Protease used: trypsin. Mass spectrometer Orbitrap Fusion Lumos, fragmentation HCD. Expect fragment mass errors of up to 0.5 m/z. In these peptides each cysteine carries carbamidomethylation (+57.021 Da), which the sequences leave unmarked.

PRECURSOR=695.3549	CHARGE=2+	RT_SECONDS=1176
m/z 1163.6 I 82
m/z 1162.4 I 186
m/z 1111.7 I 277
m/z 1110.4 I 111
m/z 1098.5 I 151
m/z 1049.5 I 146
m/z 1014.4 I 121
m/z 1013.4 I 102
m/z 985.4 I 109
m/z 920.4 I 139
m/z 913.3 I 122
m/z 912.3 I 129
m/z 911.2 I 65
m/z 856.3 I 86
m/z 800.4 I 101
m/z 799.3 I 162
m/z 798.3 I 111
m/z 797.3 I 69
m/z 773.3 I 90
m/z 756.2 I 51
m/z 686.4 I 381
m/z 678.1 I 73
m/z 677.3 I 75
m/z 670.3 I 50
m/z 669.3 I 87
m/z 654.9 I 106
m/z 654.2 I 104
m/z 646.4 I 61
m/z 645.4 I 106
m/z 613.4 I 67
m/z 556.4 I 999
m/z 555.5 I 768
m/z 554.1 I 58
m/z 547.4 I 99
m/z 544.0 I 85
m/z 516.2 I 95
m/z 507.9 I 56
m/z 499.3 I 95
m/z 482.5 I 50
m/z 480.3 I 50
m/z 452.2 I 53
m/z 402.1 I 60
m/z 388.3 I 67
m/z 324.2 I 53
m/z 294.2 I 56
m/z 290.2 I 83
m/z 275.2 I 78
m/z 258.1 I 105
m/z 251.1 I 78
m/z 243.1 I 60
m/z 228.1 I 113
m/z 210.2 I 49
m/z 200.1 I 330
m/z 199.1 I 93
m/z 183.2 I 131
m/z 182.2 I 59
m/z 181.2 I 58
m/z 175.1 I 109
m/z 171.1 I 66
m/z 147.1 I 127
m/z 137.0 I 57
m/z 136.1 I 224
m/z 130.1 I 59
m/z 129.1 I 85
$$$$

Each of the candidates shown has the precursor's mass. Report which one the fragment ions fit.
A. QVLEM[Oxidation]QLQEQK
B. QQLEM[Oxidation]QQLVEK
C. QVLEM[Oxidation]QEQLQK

C. Matches among the b and y ions: 8 for A, 3 for B and 10 for C.

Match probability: 99%
Peak assignments:
mz,ion
129.1,y1-H2O
147.1,y1
200.1,a2
210.2,b2-H2O
228.1,b2
258.1,y2-NH3
275.2,y2
324.2,b3-NH3
388.3,y3
452.2,b4-H2O
499.3,y4-NH3
516.2,y4
645.4,y5
686.4,parent-H2O++
773.3,y6
856.3,b7-H2O
920.4,y7
985.4,b8-NH3
1049.5,y8
1098.5,b9-NH3
1162.4,y9
1163.6,y9 isotope